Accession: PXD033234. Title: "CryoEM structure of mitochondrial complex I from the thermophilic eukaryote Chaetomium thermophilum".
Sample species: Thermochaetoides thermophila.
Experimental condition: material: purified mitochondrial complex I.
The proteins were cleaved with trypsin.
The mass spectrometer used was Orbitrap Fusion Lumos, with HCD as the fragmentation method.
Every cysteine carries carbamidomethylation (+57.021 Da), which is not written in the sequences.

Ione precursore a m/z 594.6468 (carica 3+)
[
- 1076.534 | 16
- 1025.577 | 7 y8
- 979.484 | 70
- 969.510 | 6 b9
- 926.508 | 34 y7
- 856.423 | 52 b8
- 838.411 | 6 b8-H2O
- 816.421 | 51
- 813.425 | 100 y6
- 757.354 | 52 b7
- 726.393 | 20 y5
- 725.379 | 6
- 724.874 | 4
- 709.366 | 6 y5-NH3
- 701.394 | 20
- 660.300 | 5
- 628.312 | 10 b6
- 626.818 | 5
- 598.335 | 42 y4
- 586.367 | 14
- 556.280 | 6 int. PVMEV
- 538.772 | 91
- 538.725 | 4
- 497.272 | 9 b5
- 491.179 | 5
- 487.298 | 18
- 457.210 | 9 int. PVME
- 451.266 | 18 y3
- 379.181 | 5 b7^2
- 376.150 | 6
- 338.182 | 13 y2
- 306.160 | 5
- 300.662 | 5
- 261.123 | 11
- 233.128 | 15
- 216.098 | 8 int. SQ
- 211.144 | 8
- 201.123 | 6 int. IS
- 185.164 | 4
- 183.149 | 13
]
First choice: DGKPVMEVISQFLYR
Match confidence: 99%
Formula: C81H128N20O23S
Calculated monoisotopic mass: 1780.9182 Da
Error: +0.2 ppm
Intensity explained: 52%
Bond coverage: 9 of 14
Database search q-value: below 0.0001
Organism: Chaetomium thermophilum
Precursor neutral mass: 1780.919 Da